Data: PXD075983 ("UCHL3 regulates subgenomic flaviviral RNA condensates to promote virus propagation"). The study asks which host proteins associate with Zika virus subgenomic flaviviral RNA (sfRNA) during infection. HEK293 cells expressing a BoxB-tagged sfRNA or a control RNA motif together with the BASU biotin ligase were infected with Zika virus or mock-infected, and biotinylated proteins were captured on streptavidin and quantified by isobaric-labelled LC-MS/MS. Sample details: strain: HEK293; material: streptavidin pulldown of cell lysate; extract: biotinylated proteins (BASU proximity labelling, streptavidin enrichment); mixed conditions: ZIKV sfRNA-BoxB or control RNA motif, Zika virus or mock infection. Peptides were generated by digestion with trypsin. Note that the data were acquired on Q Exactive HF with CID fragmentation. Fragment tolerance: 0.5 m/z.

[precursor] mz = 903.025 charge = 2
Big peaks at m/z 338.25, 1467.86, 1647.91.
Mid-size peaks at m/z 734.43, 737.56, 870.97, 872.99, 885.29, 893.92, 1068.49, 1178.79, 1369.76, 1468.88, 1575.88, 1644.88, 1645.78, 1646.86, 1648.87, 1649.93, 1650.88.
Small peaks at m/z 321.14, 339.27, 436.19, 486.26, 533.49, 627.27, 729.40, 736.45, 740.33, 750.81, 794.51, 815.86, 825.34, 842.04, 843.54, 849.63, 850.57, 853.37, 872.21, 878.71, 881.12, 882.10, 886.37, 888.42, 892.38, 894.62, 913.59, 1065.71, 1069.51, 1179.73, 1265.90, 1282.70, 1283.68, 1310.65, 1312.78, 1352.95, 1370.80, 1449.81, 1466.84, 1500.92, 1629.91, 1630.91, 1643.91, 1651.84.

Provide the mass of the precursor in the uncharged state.
1804.035 Da, where the mass equals 2 times (m/z − 1.00728).

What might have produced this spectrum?
[+304.2071]-K[+304.2071]GTGLLSSDYR
Confidence: 99%

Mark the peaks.
ion	m/z
y2	338.25
y5	627.27
y6	740.33
y7	853.37
y10	1068.49
b1	737.56
b2	794.51
b5	1065.71
b6	1178.79
b7	1265.90
b8	1352.95
b9	1467.86
b9++	734.43
b10	1630.91
y2-NH3	321.14
y3-NH3	436.19
y8-H2O	892.38
b3-NH3	878.71
b9-H2O	1449.81
parent-H2O++	893.92
y10 isotope	1069.51
b6 isotope	1179.73
b9 isotope	1468.88

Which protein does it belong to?
Zinc finger CCCH-type antiviral protein 1 (ZC3HAV1, Q7Z2W4), residues 401 to 411.

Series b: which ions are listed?
b1, b2, b5, b6, b7, b8, b9 and b10.

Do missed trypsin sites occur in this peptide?
1 altogether: after K1.

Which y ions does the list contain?
y2, y5, y6, y7 and y10.